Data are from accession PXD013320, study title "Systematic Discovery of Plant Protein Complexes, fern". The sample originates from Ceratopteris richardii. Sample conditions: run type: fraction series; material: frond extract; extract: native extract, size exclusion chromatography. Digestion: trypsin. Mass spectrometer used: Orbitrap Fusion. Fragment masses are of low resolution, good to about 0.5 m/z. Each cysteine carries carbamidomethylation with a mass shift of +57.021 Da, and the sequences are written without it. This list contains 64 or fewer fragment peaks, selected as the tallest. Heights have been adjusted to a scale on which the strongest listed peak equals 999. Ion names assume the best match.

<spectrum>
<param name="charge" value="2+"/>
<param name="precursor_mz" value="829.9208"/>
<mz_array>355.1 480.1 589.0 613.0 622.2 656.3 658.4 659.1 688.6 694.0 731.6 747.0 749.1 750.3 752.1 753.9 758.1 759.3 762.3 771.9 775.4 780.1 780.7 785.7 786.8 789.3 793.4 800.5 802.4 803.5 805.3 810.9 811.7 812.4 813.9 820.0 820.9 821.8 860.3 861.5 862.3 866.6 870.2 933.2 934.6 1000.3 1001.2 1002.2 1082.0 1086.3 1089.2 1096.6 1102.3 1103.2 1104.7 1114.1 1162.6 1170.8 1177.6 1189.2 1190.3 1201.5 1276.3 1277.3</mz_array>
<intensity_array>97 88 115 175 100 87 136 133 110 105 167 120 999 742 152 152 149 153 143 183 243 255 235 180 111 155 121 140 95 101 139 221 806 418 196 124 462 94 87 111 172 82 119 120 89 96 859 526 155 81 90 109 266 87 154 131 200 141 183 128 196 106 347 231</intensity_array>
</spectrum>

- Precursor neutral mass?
  Multiplying (m/z − 1.00728) by 2 gives a neutral mass of 1657.827 Da.

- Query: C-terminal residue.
  R, that is, arginine.

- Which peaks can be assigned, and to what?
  {"589.0": "y6", "789.3": "y8", "1001.2": "y10", "1102.3": "y11", "1189.2": "y12", "1276.3": "y13", "731.6": "y15 2+", "870.2": "b9", "820.9": "precursor-H2O 2+", "1002.2": "y10 iso1", "1103.2": "y11 iso1", "1277.3": "y13 iso1"}

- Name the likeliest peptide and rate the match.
  * VPSVSSTPDSLNGVGSR 99%

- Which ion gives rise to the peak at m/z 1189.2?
  What appears at m/z 1189.2 is y12, namely the last 12 residues (STPDSLNGVGSR), charge 1+.